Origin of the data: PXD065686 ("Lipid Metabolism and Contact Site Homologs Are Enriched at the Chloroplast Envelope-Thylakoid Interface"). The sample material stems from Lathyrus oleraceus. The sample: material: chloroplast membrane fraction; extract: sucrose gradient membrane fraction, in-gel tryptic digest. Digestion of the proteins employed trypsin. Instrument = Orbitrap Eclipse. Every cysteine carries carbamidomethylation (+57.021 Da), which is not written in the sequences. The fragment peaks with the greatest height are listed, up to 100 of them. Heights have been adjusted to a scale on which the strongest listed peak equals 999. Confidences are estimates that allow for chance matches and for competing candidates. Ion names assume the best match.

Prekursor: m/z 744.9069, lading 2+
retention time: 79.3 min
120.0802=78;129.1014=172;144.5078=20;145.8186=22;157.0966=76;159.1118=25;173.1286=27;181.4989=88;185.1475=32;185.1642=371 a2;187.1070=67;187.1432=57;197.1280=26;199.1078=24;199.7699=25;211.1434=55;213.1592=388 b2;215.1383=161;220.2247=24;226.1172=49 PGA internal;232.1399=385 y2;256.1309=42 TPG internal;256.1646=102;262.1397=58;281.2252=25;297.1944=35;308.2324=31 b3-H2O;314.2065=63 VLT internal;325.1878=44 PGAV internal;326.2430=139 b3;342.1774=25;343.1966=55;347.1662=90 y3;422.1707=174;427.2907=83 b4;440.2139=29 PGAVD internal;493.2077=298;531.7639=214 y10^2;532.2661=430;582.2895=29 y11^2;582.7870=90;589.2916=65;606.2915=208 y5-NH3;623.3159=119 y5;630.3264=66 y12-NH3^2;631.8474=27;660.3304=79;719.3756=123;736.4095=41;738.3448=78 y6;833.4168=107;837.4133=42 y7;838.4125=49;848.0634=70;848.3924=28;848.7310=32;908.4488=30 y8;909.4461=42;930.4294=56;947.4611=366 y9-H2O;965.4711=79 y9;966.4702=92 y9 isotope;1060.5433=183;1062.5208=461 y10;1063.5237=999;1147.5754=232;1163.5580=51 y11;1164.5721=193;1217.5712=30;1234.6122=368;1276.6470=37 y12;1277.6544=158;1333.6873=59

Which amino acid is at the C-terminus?
Arginine [R].

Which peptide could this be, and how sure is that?
* IVLTPGAVDYLN(deam)GR | confident